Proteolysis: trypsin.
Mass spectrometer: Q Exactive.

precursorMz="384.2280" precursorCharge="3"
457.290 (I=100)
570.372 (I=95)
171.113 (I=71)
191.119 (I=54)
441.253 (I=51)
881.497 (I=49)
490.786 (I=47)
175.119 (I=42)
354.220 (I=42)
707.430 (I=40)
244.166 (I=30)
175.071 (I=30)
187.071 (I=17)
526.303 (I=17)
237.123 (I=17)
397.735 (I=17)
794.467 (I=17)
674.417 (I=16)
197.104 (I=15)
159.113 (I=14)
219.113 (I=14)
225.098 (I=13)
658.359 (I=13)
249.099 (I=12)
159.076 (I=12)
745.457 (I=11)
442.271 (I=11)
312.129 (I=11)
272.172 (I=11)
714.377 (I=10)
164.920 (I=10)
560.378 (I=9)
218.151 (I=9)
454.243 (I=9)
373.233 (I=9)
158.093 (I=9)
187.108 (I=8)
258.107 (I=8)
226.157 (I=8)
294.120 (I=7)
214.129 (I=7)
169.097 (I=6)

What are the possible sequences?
{"VAVSSHLGRPK": "high"}

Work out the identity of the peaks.
244.17 y2; 457.29 y4; 570.37 y5; 707.43 y6; 354.22 y6^2; 794.47 y7; 397.74 y7^2; 881.50 y8; 441.25 y8^2; 490.79 y9^2; 526.30 y10^2; 171.11 b2; 226.16 y2-H2O; 159.11 int(VS-CO); 169.10 int(VS-H2O); 175.07 int(SS); 187.11 int(VS); 197.10 int(SH-CO); 214.13 int(GR); 225.10 int(SH); 294.12 int(SSH-H2O); 312.13 int(SSH)

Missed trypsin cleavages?
No site was missed.